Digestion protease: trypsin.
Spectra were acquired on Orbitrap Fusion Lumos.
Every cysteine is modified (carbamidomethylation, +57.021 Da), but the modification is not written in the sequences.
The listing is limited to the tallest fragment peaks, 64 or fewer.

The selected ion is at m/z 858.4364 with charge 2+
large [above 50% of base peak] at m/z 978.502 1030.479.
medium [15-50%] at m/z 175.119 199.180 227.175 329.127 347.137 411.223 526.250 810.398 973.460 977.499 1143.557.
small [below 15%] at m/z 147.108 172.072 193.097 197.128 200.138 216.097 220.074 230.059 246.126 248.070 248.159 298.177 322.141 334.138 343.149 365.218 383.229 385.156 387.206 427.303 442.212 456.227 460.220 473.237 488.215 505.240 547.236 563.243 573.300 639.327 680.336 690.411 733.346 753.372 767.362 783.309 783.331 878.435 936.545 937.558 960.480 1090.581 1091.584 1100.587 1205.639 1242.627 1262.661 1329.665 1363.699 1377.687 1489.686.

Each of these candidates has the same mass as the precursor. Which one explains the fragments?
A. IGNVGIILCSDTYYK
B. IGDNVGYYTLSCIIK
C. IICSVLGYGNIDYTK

C

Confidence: 0.99
Fragment matches:
y2: 248.16
y3: 411.22
y4: 526.25
y5: 639.33
y6: 753.37
y7: 810.40
y8: 973.46
y9: 1030.48
y10: 1143.56
y11: 1242.63
y12: 1329.67
y13: 1489.69
b2: 227.18
b3: 387.21
b5: 573.30
b4-H2O: 456.23
a2: 199.18
internal-CSV-H2O: 329.13
internal-CSV: 347.14
internal-ICSV: 460.22
Another precursor seems to contribute: STYGTNIPLSYLNDR (2+), giving y1 175.12, y5 680.34, y6 767.36, y8 977.50, y9 1090.58